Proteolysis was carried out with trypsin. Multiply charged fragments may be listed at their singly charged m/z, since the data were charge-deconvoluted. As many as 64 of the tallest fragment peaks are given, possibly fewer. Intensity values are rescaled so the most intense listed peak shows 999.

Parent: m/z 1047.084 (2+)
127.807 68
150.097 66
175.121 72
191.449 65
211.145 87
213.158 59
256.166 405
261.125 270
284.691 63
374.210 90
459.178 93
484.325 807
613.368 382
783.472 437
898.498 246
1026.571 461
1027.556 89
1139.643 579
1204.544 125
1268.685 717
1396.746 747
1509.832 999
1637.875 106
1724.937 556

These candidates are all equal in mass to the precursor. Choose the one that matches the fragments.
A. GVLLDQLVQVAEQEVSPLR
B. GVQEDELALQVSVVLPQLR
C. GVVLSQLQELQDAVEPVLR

Answer: C
Counting the matched b and y ions gives 1 for A, 1 for B and 13 for C.

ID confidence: very strong, 99%
Peak assignments:
- 175.12: y1
- 484.33: y4
- 613.37: y5
- 783.47: y7
- 898.50: y8
- 1026.57: y9
- 1139.64: y10
- 1268.69: y11
- 1396.75: y12
- 1509.83: y13
- 1637.88: y14
- 1724.94: y15
- 256.17: b3